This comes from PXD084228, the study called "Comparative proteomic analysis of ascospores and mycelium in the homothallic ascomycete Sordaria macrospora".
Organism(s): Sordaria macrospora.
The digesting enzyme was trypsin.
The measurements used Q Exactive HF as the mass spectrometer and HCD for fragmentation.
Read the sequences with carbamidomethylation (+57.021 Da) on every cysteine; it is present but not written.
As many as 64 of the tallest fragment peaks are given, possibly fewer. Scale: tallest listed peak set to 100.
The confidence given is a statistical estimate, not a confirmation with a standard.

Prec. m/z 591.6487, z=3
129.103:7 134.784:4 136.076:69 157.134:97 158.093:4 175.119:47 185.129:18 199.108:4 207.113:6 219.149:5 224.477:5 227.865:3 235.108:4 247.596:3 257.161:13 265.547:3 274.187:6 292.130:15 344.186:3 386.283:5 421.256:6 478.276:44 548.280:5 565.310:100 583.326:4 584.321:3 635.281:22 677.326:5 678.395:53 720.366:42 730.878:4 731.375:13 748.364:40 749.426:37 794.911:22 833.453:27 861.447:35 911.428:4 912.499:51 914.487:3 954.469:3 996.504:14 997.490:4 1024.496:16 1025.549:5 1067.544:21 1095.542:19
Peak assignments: y1 +R = 175.119 | y2 +V = 274.187 | y3 +F = 421.256 | y4 +G = 478.276 | y5 +S = 565.310 | y6 +L = 678.395 | y7 +A = 749.426 | y8 +Y = 912.499 | y13²⁺ = 730.878 | y14²⁺ +Q = 794.911 | b2 +AI = 185.129 | b6 = 635.281 | b7 +I = 748.364 | b8 +I = 861.447 | b9 +Y = 1024.496 | b10 +A = 1095.542 | y1-NH3 = 158.093 | y2-NH3 = 257.161 | y5-NH3 = 548.280 | a2 = 157.134 | a7 = 720.366 | a8 = 833.453 | a10 = 1067.544 | YA-CO internal = 207.113 | YA internal = 235.108 | SGF internal = 292.130 | imm. Y = 136.076
Possible peptides:
* AIQGENIIYALSGFVR + a sodium ion in place of a proton (+21.982 Da) (site open), very likely
Protein: 40S ribosomal protein S21 (SMACR_04909, A0A8S8ZQD3); Species: Sordaria macrospora; Precursor neutral mass: 1771.924 Da